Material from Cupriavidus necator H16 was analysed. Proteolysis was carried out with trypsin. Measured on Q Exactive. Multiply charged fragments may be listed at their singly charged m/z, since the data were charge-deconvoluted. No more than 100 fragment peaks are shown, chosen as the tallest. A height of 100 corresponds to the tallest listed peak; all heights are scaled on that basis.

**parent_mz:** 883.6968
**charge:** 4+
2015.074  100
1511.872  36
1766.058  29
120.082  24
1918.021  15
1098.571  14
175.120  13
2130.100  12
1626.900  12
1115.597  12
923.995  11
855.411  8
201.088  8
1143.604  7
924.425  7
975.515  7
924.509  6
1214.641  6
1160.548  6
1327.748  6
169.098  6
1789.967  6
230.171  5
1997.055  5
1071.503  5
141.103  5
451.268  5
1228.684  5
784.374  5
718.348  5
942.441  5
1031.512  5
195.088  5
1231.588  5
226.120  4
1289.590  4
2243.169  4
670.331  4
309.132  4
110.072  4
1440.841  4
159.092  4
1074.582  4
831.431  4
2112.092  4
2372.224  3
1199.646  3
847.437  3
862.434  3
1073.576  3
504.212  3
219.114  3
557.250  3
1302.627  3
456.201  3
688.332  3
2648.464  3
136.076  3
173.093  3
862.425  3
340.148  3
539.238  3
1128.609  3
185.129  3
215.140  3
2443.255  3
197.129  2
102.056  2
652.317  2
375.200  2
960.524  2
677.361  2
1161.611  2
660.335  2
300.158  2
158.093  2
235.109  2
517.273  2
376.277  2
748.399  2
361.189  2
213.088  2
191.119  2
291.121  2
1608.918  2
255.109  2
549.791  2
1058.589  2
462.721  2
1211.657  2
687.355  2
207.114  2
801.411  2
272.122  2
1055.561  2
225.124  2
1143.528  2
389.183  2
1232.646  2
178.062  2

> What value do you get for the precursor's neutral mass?
The neutral mass is 3530.758 Da, from (m/z − 1.00728) × 4.

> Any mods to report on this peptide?
No, none.

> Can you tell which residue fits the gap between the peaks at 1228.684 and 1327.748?
The gap amounts to 99.064; the matching residue is valine (V) at residue mass 99.068.

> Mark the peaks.
175.120 = y(1) +R; 451.268 = y(3) +YL; 677.361 = y(5) +PE; 748.399 = y(6) +A; 1115.597 = y(10); 1228.684 = y(11) +I; 1327.748 = y(12) +V; 1440.841 = y(13) +L; 1511.872 = y(14) +A; 1626.900 = y(15) +D; 1789.967 = y(16) +Y; 923.995 = y(17)++ +G; 1918.021 = y(18) +A; 2015.074 = y(19) +P; 2130.100 = y(20) +D; 2243.169 = y(21) +I; 2372.224 = y(22) +E; 2443.255 = y(23) +A; 195.088 = b(2) +GH; 309.132 = b(3) +N; 456.201 = b(4) +F; 557.250 = b(5) +T; 670.331 = b(6) +L; 784.374 = b(7) +N; 855.411 = b(8) +A; 942.441 = b(9) +S; 1160.548 = b(11) +FA; 1289.590 = b(12) +E; 158.093 = y(1)-NH3; 660.335 = y(5)-NH3; 1098.571 = y(10)-NH3; 549.791 = y(10)-NH3++; 1211.657 = y(11)-NH3; 1997.055 = y(19)-H2O; 2112.092 = y(20)-H2O; 291.121 = b(3)-H2O; 539.238 = b(5)-H2O; 652.317 = b(6)-H2O; 924.425 = b(9)-H2O; 462.721 = b(9)-H2O++; 1071.503 = b(10)-H2O; 1143.528 = b(11)-NH3; 141.103 = int PA-CO; 169.098 = int PA; 173.093 = int AE-CO; 185.129 = int AL; 191.119 = int FA-CO; 197.129 = int TL-H2O; 201.088 = int AE; 207.114 = int SF-CO; 213.088 = int DP; 215.140 = int TL; 219.114 = int FA; 226.120 = int PAG; 235.109 = int SF; 300.158 = int DAL; 389.183 = int PAGY; 504.212 = int PAGYD; 102.056 = imm(E); 110.072 = imm(H); 120.082 = imm(F); 136.076 = imm(Y)

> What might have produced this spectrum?
GHNFTLNASFAEIDPAGYDALVIPGGRAPEYLR (confidence 98%)

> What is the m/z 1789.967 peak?
The peak at m/z 1789.967 belongs to y(16), i.e. the last 16 residues (YDALVIPGGRAPEYLR), charge 1+.

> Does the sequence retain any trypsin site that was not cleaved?
No cut occurred after R27, so the count is 1.

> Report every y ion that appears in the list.
y1, y3, y5, y6, y10, y11, y12, y13, y14, y15, y16, y17, y18, y19, y20, y21, y22 and y23.